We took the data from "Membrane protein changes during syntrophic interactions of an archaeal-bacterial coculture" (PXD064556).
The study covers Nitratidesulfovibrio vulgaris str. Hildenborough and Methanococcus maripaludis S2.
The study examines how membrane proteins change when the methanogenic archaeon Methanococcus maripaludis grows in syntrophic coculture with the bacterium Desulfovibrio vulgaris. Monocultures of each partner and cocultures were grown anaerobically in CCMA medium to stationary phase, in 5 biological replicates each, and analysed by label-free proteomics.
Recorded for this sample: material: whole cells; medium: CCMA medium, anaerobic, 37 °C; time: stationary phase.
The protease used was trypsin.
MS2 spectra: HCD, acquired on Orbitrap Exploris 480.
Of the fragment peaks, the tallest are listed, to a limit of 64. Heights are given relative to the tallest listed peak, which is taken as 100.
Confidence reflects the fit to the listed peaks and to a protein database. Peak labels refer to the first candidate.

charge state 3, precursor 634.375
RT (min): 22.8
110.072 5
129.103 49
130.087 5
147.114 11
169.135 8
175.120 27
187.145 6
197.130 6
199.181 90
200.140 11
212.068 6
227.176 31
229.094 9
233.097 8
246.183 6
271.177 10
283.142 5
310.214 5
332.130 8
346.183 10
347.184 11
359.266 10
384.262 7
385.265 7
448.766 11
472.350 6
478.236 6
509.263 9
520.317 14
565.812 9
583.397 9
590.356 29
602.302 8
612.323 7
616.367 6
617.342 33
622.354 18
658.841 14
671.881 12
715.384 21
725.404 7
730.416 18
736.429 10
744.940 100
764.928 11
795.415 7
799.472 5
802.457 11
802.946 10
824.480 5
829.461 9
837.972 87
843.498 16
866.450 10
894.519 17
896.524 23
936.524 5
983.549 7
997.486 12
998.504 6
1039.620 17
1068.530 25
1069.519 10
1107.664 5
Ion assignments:
147.114 y1 +K
246.183 y2 +V
359.266 y3 +L
472.350 y4 +I
1107.664 y9
744.940 y13^2+
802.457 y14^2+ +D
837.972 y15^2+ +A
894.519 y16^2+ +I
227.176 b2 +II
715.384 b13^2+
129.103 y1-18
130.087 y1-17
736.429 y13-17^2+
829.461 y15-17^2+
199.181 a2
283.142 PNA internal
110.072 H immonium
Plausible peptides:
1. IIADPNAVVNRHEILVK (prob. 0.99)
PTMs: none | Formula: C85H145N25O24 | Calculated monoisotopic mass: 1900.0894 Da | Backbone bonds with an ion: 9 of 16 | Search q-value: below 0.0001 | Observed mass: 1900.103 Da
Likely co-fragmented peptide: AKAMAAFVMAEK [z=2] - b2 200.140, b3 271.177, y4 478.236, y7 795.415, y8 866.450, y9 997.486, y10 1068.530